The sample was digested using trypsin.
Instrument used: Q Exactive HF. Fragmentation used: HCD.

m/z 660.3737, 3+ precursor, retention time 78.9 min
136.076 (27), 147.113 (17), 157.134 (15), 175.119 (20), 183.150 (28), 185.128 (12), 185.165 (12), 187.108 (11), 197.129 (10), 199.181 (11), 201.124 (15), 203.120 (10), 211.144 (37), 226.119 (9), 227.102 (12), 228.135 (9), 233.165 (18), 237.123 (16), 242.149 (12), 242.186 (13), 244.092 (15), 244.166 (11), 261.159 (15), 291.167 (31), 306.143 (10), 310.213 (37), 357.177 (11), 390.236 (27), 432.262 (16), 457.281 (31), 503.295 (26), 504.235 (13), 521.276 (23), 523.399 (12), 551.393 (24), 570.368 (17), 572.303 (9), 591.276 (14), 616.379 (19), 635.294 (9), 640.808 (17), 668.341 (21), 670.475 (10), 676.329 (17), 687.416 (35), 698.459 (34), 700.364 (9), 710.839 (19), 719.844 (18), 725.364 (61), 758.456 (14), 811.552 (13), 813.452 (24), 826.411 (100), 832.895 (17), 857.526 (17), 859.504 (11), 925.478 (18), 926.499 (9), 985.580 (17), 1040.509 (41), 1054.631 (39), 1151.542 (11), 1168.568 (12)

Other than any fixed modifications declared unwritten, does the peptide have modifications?
None to report.

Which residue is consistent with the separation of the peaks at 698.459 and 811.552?
Spacing 113.093 -> leucine or isoleucine (L/I), residue mass 113.084.

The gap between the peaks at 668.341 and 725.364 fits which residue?
The spacing comes out at 57.023. That corresponds to glycine (G), residue mass 57.021.

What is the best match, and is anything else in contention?
KIPLVFLQDVTGFMVGSK
Est. probability: 0.99
Next best: none

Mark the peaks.
147.113 [y1], 187.108 [y4-NH3^2], 242.186 [b2], 291.167 [y3], 306.143 [int(TGF)], 310.213 [int(PLV)], 357.177 [int(LQD)], 390.236 [y4], 457.281 [int(PLVF)], 521.276 [y5], 523.399 [a5], 551.393 [b5], 570.368 [int(PLVFL)], 668.341 [y6], 698.459 [b6], 725.364 [y7], 811.552 [b7], 826.411 [y8], 925.478 [y9], 1040.509 [y10], 1054.631 [b9], 1151.542 [y11-NH3], 1168.568 [y11]

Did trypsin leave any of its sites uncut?
No cut occurred after K1, so the count is 1.

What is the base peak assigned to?
m/z 826.411, ion y8, the last 8 residues (TGFMVGSK), charge 1+.

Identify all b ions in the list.
b2, b5, b6, b7 and b9.